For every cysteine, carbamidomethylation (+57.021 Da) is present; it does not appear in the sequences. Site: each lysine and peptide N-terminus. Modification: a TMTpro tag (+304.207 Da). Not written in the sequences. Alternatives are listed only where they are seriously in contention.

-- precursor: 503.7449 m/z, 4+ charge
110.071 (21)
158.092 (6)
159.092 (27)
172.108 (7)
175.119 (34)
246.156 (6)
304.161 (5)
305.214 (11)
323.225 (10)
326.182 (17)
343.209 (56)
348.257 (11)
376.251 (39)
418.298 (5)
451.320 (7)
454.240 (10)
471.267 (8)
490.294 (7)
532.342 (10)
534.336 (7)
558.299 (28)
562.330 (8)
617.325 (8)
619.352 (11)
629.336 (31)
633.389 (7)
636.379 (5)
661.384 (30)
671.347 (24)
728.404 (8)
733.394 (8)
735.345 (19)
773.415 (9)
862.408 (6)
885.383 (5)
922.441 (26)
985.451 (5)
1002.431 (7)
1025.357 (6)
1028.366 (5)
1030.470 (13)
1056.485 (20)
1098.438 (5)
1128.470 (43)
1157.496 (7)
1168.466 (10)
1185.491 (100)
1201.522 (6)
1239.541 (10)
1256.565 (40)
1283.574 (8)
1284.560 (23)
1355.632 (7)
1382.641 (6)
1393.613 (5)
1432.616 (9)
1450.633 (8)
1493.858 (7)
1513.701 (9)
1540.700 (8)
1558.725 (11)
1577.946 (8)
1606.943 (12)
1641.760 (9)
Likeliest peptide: AWGNNQDGVVASQPAR with a calcium ion in place of two protons (+37.947 Da) (unlocalised)
Chance of being right: 90%
Species: Rattus norvegicus
Explained peaks:
m/z 175.119: y1 +R
m/z 246.156: y2 +A
m/z 343.209: y3 +P
m/z 172.108: y3^2
m/z 471.267: y4 +Q
m/z 558.299: y5 +S
m/z 629.336: y6 +A
m/z 728.404: y7 +V
m/z 1393.613: y13
m/z 1450.633: y14 +G
m/z 376.251: b1 +A
m/z 562.330: b2 +W
m/z 619.352: b3 +G
m/z 733.394: b4 +N
m/z 1128.470: b7 +NQD(ca)
m/z 1185.491: b8 +G
m/z 1284.560: b9 +V
m/z 158.092: y1-17
m/z 326.182: y3-17
m/z 454.240: y4-17
m/z 1432.616: y14-18
m/z 1168.466: b8-17
m/z 348.257: a1
m/z 534.336: a2
m/z 1157.496: a8
m/z 1256.565: a9
m/z 159.092: immonium W
m/z 305.214: tag ion

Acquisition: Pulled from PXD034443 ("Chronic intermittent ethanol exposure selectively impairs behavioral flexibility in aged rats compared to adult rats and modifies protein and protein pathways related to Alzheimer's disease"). Species: Rattus norvegicus. Recorded for this sample: material: hippocampus; time: aged (70 weeks old at start); tmt mix: ethanol gavage and water gavage rats; fraction: 23. Digestion protease: trypsin. Which instrument? Q Exactive HF.